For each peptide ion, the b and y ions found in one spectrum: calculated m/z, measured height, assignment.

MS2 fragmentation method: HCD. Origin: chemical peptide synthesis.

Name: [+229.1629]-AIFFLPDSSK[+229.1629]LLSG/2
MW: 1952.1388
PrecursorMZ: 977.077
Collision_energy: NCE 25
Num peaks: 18
301.207 22 b1
414.291 43 b2
561.360 28 b3
566.824 4 y9++
708.428 45 b4
746.497 4 y5
782.961 21 b10++
821.512 100 b5
839.503 37 b11++
896.045 67 b12++
920.561 40 y7
939.561 30 b13++
1033.592 35 b7
1132.641 100 y9
1245.725 22 y10
1392.794 17 y11
1539.862 17 y12
1652.946 6 y13

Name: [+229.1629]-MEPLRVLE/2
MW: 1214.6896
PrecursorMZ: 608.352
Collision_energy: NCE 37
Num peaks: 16
148.060 13 y1
261.145 23 y2
360.213 3 y3
361.211 31 b1
428.250 4 y7++
428.749 96 b5++
478.283 26 b6++
490.253 100 b2
516.314 5 y4
534.826 36 b7++
587.306 19 b3
629.398 2 y5
700.390 19 b4
726.451 62 y6
855.493 15 y7
856.491 5 b5

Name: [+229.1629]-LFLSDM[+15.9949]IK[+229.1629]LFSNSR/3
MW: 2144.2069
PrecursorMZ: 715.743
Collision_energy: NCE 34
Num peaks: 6
175.119 67 y1
343.254 100 b1
490.323 33 b2
670.882 100 y9++
711.925 33 b8++
805.466 100 b5

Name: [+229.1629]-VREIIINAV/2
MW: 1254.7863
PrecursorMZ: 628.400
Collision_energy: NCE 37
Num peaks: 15
118.086 7 y1
189.123 14 y2
303.166 4 y3
329.239 2 b1
364.237 12 b4++
420.779 33 b5++
477.321 33 b6++
534.342 100 b7++
569.861 23 b8++
614.382 5 b3
727.466 9 b4
840.550 24 b5
953.635 14 b6
1067.677 13 b7
1138.715 2 b8

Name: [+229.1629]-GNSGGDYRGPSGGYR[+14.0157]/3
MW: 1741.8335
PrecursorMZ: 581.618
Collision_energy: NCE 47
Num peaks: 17
189.135 74 y1
287.192 17 b1
325.666 4 y6++
401.235 22 b2
432.228 4 y8++
466.241 21 y4
488.267 17 b3
513.759 71 y9++
545.288 15 b4
547.265 9 b9++
553.273 23 y5
602.310 22 b5
650.326 25 y6
696.329 4 b13++
707.347 66 y7
717.336 100 b6
880.400 5 b7

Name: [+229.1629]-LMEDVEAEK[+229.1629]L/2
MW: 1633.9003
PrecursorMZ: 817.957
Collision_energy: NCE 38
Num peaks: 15
343.254 18 b1
474.295 5 b2
489.360 10 y2
603.337 6 b3
618.402 4 y3
689.440 9 y4
718.364 22 b4
752.410 8 b9++
818.482 100 y5
917.551 9 y6
946.475 9 b6
1017.512 5 b7
1146.555 6 b8
1161.620 3 y8
1292.661 6 y9

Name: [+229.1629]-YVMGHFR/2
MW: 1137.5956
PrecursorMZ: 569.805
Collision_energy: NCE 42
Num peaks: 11
175.119 100 y1
322.187 9 y2
393.234 34 b1
409.215 7 b5++
459.246 10 y3
492.302 25 b2
516.268 8 y4
623.342 21 b3
647.308 9 y5
680.364 63 b4
817.423 3 b5

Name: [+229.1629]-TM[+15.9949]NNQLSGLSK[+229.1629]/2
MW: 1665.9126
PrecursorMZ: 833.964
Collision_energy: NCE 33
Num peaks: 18
331.218 61 b1
376.276 76 y1
463.308 87 y2
478.253 14 b2
576.392 24 y3
592.296 13 b3
633.413 66 y4
706.339 19 b4
720.445 100 y5
947.482 22 b6
961.588 22 y7
1034.514 12 b7
1075.631 17 y8
1091.535 9 b8
1189.674 20 y9
1204.619 16 b9
1291.651 8 b10
1336.709 5 y10

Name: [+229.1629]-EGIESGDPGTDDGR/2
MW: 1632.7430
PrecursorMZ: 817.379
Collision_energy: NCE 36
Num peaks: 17
175.119 3 y1
232.140 30 y2
347.167 17 y3
359.213 8 b1
416.234 5 b2
462.194 1 y4
529.318 7 b3
658.361 8 b4
717.316 100 y7
745.393 3 b5
802.414 2 b6
917.441 82 b7
976.397 2 y10
1105.439 2 y11
1275.545 2 y13
1287.590 4 b11
1402.617 5 b12

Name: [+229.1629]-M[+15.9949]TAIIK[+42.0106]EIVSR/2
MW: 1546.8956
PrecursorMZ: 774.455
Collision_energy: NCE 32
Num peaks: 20
175.119 60 y1
262.151 18 y2
361.219 10 y3
377.206 37 b1
473.286 22 b6++
474.303 51 y4
478.253 10 b2
537.807 21 b7++
549.290 18 b3
603.346 10 y5
662.374 32 b4
773.452 39 y6
775.459 59 b5
886.536 36 y7
945.564 10 b6
999.620 25 y8
1070.657 100 y9
1074.607 22 b7
1171.704 54 y10
1187.691 8 b8

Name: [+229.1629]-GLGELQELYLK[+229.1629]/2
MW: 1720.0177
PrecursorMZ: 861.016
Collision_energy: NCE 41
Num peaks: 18
287.192 46 b1
376.276 56 y1
400.276 27 b2
457.297 26 b3
489.360 34 y2
586.340 100 b4
652.423 26 y3
699.424 37 b5
765.507 15 y4
827.482 45 b6
894.550 8 y5
956.525 60 b7
1022.608 5 y6
1069.609 22 b8
1135.692 3 y7
1232.672 8 b9
1321.756 2 y9
1345.756 2 b10

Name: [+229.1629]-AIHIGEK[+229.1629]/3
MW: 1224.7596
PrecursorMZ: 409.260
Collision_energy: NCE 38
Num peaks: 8
276.179 14 b3++
301.207 49 b1
376.276 20 y1
414.291 100 b2
505.318 9 y2
551.350 27 b3
562.340 60 y3
675.424 9 y4